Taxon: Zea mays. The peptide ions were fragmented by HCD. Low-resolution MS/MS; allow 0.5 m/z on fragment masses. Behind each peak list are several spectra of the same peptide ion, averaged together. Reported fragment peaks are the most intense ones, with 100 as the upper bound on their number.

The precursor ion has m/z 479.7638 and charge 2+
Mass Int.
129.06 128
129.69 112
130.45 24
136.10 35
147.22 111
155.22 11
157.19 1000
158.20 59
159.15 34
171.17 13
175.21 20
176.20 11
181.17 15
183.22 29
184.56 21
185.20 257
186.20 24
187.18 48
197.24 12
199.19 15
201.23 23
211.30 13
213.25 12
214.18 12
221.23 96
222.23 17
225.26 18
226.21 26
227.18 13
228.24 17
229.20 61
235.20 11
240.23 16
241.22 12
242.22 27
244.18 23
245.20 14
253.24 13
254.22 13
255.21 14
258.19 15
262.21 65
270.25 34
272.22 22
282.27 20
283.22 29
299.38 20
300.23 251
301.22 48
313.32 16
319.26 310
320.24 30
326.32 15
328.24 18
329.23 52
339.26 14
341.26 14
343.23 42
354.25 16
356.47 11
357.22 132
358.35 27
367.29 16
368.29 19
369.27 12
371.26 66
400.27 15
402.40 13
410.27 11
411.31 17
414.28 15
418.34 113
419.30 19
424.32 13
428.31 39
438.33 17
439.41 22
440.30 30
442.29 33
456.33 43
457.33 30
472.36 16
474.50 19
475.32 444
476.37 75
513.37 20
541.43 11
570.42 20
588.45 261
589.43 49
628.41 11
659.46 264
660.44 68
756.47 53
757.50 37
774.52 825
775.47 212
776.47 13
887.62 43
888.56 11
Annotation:
147.22  y1
262.21  y2
319.26  y3
418.34  y4
475.32  y5
588.45  y6
659.46  y7
774.52  y8
887.62  y9
185.20  b2
300.23  b3
371.26  b4
129.06  y1-H2O
244.18  y2-H2O
570.42  y6-H2O
756.47  y8-H2O
282.27  b3-H2O
157.19  a2
272.22  a3
343.23  a4
456.33  a5
513.37  a6
419.30  y4 13C
476.37  y5 13C
589.43  y6 13C
660.44  y7 13C
775.47  y8 13C
888.56  y9 13C
Match: ALDALGVGDK [almost certain]
Mods: none
Formula: C41H71N11O15
Calculated monoisotopic mass: 957.5131 Da
Matched intensity: 73%
Cleavages seen: 9 of 9
Stretches of unproven order: none